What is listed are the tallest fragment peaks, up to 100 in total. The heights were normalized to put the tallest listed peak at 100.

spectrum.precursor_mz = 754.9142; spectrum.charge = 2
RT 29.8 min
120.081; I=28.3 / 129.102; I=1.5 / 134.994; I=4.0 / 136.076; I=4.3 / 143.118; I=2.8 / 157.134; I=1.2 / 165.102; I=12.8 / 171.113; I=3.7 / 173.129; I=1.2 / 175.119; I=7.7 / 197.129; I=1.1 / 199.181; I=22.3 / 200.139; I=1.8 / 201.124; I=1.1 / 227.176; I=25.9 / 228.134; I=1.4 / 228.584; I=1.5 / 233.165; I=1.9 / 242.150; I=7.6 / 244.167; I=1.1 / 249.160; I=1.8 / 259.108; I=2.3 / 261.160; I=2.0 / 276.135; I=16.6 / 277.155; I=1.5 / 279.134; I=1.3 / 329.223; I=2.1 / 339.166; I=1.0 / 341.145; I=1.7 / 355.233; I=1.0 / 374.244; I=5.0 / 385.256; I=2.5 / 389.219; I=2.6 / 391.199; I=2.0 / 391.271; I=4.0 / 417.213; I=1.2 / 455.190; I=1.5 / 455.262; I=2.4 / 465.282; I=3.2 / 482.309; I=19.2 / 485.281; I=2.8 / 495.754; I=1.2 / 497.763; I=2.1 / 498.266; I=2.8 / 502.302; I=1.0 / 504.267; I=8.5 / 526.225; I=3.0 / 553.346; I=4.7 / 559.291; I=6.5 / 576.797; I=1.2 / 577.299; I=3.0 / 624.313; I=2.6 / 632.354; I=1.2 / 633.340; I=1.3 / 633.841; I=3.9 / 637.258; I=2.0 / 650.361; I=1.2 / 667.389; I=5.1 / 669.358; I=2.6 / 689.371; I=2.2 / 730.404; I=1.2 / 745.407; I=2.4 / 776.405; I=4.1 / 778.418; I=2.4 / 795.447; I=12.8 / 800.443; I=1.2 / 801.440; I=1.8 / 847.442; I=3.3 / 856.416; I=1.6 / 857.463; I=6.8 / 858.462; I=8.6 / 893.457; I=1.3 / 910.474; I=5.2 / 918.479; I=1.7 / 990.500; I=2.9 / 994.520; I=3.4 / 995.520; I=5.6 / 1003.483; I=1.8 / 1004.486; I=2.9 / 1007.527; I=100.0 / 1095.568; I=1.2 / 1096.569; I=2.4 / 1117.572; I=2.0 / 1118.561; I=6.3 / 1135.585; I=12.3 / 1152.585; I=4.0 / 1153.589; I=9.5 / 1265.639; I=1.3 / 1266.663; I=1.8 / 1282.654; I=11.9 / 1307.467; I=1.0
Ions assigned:
Imm-F: 120.08
y(1): 175.12
a(2): 199.18
b(2): 227.18
int(LF-CO): 233.17
int(LF): 261.16
int(FQ): 276.14
int(QPD): 341.15
b(3): 374.24
y(3): 385.26
int(LFQ): 389.22
int(PDQN): 455.19
y(4)-NH3: 465.28
y(4): 482.31
b(4)-NH3: 485.28
y(9)-NH3++: 495.75
b(4): 502.30
y(9)++: 504.27
int(PDQNA): 526.23
y(5): 553.35
y(10)-H2O++: 559.29
y(6)-NH3: 650.36
y(6): 667.39
y(12)-H2O++: 689.37
y(7)-NH3: 778.42
y(7): 795.45
y(8): 910.47
y(9)-NH3: 990.50
y(9): 1007.53
y(10)-H2O: 1117.57
y(10)-NH3: 1118.56
y(10): 1135.59
y(11)-NH3: 1265.64
y(11): 1282.65
Peptide call: LLFQPDQNAPPIR (prob. 99%)
Precursor mass error: -0.6 ppm
Protein match: Kinesin-like protein KIF23 (KIF23, Q02241)
Location: 794-806
Taxon: Homo sapiens
Precursor neutral mass: 1507.814 Da
Residues whose order the peaks leave open: P11-I12
Further peaks fit a co-eluting peptide: YLNIFGESQPNPK/2 at m/z 753.88, with y(2) 244.17, b(2) 277.16, b(3) 391.20, y(4) 455.26, y(8) 856.42, y(9) 1003.48

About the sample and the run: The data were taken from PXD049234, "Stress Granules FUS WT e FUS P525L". Taxonomy: Homo sapiens. Sample details: material: stress granule immunoprecipitate; genotype: FUS P525L; treatment: anti-GFP pull-down (GFP-G3BP1); stress: sodium arsenite 0.5 mM. Peptides were generated by digestion with trypsin. Recorded with HCD fragmentation (instrument: Orbitrap Exploris 480).